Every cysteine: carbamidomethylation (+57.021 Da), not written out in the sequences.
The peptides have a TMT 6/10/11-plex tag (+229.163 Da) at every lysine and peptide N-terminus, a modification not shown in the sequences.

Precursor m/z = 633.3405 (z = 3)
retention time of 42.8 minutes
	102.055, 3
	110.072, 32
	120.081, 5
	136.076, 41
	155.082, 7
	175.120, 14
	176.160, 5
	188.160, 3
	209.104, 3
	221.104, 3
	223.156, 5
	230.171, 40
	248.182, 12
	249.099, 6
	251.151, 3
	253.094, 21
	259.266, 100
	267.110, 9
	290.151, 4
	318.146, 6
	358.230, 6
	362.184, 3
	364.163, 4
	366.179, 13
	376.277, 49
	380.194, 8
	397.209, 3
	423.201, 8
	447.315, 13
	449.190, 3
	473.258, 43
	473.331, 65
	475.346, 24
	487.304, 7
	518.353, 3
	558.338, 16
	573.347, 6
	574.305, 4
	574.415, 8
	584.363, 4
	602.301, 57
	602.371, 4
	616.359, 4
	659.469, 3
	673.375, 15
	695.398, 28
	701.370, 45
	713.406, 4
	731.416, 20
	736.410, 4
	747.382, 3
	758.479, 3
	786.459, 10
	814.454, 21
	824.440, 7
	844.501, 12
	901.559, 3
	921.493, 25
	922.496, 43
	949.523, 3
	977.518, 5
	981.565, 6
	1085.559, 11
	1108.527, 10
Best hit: GAN[Deamidated]EVLYPEHAQALR (confidence 0.99)
Mods: deamidation on N3; Mass error: +5.3 ppm; Bond coverage: 11 of 14; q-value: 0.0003; From protein: Pyridoxine kinase (pdxK, P39610); Position in protein: 114-128; Organism: Bacillus subtilis
Assignments:
	102.055, 3 (immonium E)
	110.072, 32 (immonium H)
	120.081, 5 (?)
	136.076, 41 (immonium Y)
	155.082, 7 (?)
	175.120, 14 (y1)
	176.160, 5 (?)
	188.160, 3 (?)
	209.104, 3 (?)
	221.104, 3 (?)
	223.156, 5 (?)
	230.171, 40 (intact tag)
	248.182, 12 (?)
	249.099, 6 (?)
	251.151, 3 (?)
	253.094, 21 (?)
	259.266, 100 (?)
	267.110, 9 (?)
	290.151, 4 (?)
	318.146, 6 (?)
	358.230, 6 (b2)
	362.184, 3 (?)
	364.163, 4 (internal PEH)
	366.179, 13 (?)
	376.277, 49 (?)
	380.194, 8 (?)
	397.209, 3 (?)
	423.201, 8 (?)
	447.315, 13 (?)
	449.190, 3 (?)
	473.258, 43 (b3)
	473.331, 65 (?)
	475.346, 24 (?)
	487.304, 7 (y4)
	518.353, 3 (?)
	558.338, 16 (y5)
	573.347, 6 (?)
	574.305, 4 (a4)
	574.415, 8 (?)
	584.363, 4 (?)
	602.301, 57 (b4)
	602.371, 4 (?)
	616.359, 4 (?)
	659.469, 3 (?)
	673.375, 15 (a5)
	695.398, 28 (y6)
	701.370, 45 (b5)
	713.406, 4 (?)
	731.416, 20 (?)
	736.410, 4 (?)
	747.382, 3 (?)
	758.479, 3 (?)
	786.459, 10 (a6)
	814.454, 21 (b6)
	824.440, 7 (y7)
	844.501, 12 (?)
	901.559, 3 (?)
	921.493, 25 (y8)
	922.496, 43 (?)
	949.523, 3 (a7)
	977.518, 5 (b7)
	981.565, 6 (?)
	1085.559, 11 (?)
	1108.527, 10 (?)

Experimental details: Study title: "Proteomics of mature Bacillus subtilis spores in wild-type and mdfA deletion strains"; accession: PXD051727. Sample organism: Bacillus subtilis PY79. Experimental condition: strain: PY79; material: mature spores; extract: high pH reversed-phase peptide fraction; fraction: 1. The protease here was trypsin. Acquisition instrument: Orbitrap Fusion.